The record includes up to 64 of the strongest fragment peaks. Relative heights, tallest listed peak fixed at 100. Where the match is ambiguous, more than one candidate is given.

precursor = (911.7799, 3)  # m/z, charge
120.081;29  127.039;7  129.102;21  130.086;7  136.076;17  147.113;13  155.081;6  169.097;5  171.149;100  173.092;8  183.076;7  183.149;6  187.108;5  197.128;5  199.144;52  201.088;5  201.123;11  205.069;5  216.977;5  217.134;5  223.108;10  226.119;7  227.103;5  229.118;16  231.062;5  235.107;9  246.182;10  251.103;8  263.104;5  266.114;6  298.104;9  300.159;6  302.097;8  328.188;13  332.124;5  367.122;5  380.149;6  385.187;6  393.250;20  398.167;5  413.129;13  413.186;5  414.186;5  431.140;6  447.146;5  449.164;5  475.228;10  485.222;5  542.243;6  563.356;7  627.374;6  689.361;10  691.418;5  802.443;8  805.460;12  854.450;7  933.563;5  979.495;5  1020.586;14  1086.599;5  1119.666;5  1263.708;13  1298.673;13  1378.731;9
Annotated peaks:
| m/z | ion |
|---|---|
| 147.113 | y1+ |
| 246.182 | y2+ |
| 393.250 | y3+ |
| 197.128 | y3++ |
| 563.356 | y5+ |
| 691.418 | y6+ |
| 805.460 | y7+ |
| 933.563 | y8+ |
| 1020.586 | y9+ |
| 1119.666 | y10+ |
| 1263.708 | y12+ |
| 1378.731 | y13+ |
| 854.450 | y16++ |
| 979.495 | y18++ |
| 199.144 | b2+ |
| 328.188 | b3+ |
| 129.102 | y1-H2O+ |
| 130.086 | y1-NH3+ |
| 171.149 | a2+ |
| 169.097 | int(SV-H2O) |
| 173.092 | int(EA-CO) |
| 183.076 | int(EA-H2O) |
| 187.108 | int(SV) |
| 201.088 | int(EA) |
| 201.123 | int(VE-CO) |
| 223.108 | int(SY-CO) |
| 229.118 | int(VE) |
| 231.062 | int(DD) |
| 235.107 | int(FS) |
| 251.103 | int(SY) |
| 263.104 | int(DF) |
| 302.097 | int(ADD) |
| 431.140 | int(EADD) |
| 120.081 | imm F |
| 136.076 | imm Y |
Assignment: VVEADDFSYTDLDGSVSKNQGIFVK
Conf.: 0.99
PTMs: none; Molecular formula: C121H185N29O43; Matched intensity: 72%; Bond coverage: 15 of 24; From protein: Phosphoglucomutase (AA0117_g12174, A0A177DAP4); Residues: 461-485; Order not shown by the fragments: A4-F7, S8-Y9, T10-L12, G14-S15, G21-I22

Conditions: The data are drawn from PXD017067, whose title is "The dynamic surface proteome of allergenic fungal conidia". Recorded for this sample: organism: Alternaria alternata; material: resting conidia. Protein cleavage by trypsin. Note that the instrument was Q Exactive.